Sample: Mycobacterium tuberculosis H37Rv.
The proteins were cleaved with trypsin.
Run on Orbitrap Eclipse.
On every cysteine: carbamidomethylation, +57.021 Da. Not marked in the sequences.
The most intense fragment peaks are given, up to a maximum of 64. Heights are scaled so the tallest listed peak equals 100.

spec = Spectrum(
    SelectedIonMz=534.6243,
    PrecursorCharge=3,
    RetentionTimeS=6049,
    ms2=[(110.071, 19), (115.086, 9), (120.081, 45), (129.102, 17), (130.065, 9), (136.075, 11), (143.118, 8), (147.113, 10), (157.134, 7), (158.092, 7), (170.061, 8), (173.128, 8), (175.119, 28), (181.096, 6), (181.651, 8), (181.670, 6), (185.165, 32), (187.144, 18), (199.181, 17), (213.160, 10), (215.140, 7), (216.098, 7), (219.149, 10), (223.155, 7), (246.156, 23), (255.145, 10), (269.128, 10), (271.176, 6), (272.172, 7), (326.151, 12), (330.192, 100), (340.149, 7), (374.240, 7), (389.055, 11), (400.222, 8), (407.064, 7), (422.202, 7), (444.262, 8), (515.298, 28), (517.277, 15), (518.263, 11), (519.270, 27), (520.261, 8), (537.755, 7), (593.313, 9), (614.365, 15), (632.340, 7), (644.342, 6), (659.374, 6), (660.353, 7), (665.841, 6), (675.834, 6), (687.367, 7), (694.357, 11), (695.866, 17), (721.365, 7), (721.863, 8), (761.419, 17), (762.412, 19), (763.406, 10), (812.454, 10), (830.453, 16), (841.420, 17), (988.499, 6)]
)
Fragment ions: 110.07: immonium H, 120.08: immonium F, 158.09: y1-NH3, 175.12: y1, 223.16: a2, 255.15: y2-NH3, 272.17: y2, 444.26: y4, 515.30: y5, 593.31: b6, 614.37: y6, 665.84: b13++, 694.36: b7, 761.42: y7, 841.42: b8, 988.50: b9
Proposed sequence: HIAGVDTFFVATAPR
Confidence in the match: very likely, 90%
PTMs: none | Elemental formula: C74H112N20O20 | Precursor mass error: +9.3 ppm | Intensity explained: 29% | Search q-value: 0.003 | From protein: Phosphopantetheine adenylyltransferase (coaD, P9WPA5) | Residues: 107-121 | Taxon: Mycobacterium tuberculosis | Order not shown by the fragments: H1-D6, T12-A13